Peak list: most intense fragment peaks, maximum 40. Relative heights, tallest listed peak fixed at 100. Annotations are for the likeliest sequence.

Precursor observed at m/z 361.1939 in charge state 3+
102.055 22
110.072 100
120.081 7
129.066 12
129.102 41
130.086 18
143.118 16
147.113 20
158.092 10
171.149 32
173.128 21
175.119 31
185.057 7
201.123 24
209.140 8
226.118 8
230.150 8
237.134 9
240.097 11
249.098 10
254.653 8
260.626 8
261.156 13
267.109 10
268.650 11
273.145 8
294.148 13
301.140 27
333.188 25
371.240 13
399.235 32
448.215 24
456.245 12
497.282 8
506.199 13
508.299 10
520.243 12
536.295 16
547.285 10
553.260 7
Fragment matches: 147.113 y1; 261.156 y2; 497.282 y4; 456.245 b4; 129.102 y1-H2O; 130.086 y1-NH3; 171.149 a2; 102.055 immonium E; 110.072 immonium H
Top candidate: VVEQEHVNK
Chance of being right: 0.65
Could also be: none of these - 0.35
Neutral mass: 1080.560 Da

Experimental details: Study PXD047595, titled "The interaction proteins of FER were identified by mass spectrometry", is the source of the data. The sample was sourced from Arabidopsis thaliana. Sample conditions: genotype: FER-GFP transgenic; treatment: FER-GFP pull-down. Proteolytic enzyme: trypsin. MS instrument: Q Exactive Plus | fragmentation: HCD.